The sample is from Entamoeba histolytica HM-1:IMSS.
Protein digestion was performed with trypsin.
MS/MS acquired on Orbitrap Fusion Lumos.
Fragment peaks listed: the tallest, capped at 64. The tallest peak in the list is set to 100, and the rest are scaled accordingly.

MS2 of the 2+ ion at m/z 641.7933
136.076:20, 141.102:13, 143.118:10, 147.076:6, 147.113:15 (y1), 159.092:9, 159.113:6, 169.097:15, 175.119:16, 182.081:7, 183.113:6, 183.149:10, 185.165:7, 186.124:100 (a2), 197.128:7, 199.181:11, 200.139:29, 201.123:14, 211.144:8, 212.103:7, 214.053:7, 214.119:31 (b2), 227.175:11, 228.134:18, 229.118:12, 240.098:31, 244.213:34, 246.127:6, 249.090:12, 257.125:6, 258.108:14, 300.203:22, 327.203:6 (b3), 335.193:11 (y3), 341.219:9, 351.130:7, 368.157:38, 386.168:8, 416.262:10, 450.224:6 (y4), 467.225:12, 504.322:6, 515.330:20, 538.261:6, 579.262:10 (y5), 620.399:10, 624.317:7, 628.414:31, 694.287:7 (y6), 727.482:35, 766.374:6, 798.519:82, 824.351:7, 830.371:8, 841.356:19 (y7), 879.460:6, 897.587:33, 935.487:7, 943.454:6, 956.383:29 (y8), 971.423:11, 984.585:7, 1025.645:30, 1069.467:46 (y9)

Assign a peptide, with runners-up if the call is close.
NVLDFDEDTSK
Probability: 0.99
Next best: none
Probably mixed in: EQQVAVIVIQR/2 at m/z 641.88, with y1 175.119, b2 258.108, b3 386.168, y3 416.262, y4 515.330, y5 628.414, y6 727.482, y7 798.519, y8 897.587, y9 1025.645